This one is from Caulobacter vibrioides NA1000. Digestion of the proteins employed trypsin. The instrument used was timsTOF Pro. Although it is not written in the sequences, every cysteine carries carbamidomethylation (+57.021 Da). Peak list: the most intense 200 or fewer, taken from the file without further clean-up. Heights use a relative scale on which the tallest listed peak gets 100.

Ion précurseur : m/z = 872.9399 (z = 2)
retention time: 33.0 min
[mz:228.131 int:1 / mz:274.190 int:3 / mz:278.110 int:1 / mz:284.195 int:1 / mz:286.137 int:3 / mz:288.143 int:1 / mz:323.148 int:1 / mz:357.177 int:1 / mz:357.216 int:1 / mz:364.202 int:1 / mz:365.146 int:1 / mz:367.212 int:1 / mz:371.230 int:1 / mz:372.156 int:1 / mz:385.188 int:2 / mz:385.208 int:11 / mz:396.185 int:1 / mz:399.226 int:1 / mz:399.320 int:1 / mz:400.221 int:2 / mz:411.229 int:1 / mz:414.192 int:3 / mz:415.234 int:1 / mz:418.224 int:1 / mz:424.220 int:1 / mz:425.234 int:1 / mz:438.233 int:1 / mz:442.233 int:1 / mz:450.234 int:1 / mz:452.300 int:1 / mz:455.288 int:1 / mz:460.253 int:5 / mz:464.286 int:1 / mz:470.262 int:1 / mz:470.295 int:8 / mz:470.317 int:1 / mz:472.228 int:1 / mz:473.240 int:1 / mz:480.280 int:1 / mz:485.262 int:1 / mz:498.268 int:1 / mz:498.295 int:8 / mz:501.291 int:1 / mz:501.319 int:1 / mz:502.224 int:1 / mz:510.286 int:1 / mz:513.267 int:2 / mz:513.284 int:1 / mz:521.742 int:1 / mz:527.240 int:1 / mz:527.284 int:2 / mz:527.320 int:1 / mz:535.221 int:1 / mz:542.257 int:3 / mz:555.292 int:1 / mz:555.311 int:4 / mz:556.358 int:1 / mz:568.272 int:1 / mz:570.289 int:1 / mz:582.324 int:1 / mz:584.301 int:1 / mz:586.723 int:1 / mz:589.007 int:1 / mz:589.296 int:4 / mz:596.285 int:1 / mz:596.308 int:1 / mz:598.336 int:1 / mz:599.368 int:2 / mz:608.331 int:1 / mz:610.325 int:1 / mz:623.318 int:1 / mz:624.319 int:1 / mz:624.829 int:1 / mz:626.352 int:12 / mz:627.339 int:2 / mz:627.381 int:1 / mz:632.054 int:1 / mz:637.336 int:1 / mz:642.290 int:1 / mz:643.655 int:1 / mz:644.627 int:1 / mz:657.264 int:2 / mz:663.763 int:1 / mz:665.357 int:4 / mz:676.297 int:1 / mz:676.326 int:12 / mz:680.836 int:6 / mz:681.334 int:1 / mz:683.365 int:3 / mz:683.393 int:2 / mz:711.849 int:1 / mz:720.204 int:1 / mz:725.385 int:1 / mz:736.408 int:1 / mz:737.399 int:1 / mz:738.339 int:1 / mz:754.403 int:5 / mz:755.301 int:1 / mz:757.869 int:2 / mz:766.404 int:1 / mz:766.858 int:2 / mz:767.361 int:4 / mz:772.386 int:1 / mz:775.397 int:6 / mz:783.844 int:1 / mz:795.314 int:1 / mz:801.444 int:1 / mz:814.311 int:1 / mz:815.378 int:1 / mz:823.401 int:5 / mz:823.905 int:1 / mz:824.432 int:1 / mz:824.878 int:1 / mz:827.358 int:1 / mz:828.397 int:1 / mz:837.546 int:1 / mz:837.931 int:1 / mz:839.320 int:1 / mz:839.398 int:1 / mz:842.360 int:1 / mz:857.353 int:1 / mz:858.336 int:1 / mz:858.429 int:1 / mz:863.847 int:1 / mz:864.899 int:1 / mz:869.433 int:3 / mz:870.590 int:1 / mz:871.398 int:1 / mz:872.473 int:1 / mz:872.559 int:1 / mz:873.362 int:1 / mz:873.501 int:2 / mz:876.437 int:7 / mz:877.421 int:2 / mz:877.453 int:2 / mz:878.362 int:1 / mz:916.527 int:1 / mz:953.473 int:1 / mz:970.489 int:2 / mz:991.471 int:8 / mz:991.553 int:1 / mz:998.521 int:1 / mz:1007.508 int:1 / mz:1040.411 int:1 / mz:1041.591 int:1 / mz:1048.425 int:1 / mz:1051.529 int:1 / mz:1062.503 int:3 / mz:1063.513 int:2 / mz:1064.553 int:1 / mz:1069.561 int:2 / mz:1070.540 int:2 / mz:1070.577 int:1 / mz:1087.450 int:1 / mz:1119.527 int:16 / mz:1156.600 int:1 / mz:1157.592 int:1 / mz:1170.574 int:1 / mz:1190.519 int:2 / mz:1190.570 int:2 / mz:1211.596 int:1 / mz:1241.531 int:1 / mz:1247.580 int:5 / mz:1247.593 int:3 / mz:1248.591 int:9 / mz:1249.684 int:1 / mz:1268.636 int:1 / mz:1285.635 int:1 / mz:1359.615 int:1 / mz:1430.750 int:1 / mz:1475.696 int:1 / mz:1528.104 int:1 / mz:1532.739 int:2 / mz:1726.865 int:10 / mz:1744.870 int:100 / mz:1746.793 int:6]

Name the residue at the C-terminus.
R, that is, arginine.

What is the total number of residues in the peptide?
The peptide has 18 residues.

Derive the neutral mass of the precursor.
Computed: 1743.865 Da. Method: (m/z − 1.00728) × 2.

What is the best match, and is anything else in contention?
VLGDLGAGADTVSEGEVR
Certainty: 0.99

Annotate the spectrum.
274.190,y2 +VR
460.253,y4 +GE
589.296,y5 +E
676.326,y6 +S
775.397,y7 +V
876.437,y8 +T
991.471,y9 +D
1062.503,y10 +A
1119.527,y11 +G
1190.570,y12 +A
1247.580,y13 +G
680.836,y14++ +L
1475.696,y15 +D
738.339,y15++
1532.739,y16 +G
766.858,y16++
823.401,y17++ +L
385.208,b4
498.295,b5 +L
555.311,b6 +G
626.352,b7 +A
683.365,b8 +G
754.403,b9 +A
869.433,b10 +D
970.489,b11 +T
1069.561,b12 +V
1156.600,b13 +S
1285.635,b14 +E
442.233,y4-H2O
858.429,y8-H2O
757.869,y16-H2O++
480.280,b5-H2O
608.331,b7-H2O
665.357,b8-H2O
736.408,b9-H2O
1051.529,b12-H2O
470.295,a5
527.320,a6
1744.870,parent
286.137,LGD internal
357.177,DLGA internal
399.226,LGDL internal
681.334,y14++ M+1
767.361,y16++ M+1
823.905,y17++ M+1
1063.513,y10 M+1

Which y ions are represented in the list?
y2, y4, y5, y6, y7, y8, y9, y10, y11, y12, y13, y14, y15, y16 and y17.

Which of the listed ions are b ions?
b4, b5, b6, b7, b8, b9, b10, b11, b12, b13 and b14.

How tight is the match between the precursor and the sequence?
Error in ppm: +0.8 (calculated m/z 872.9392).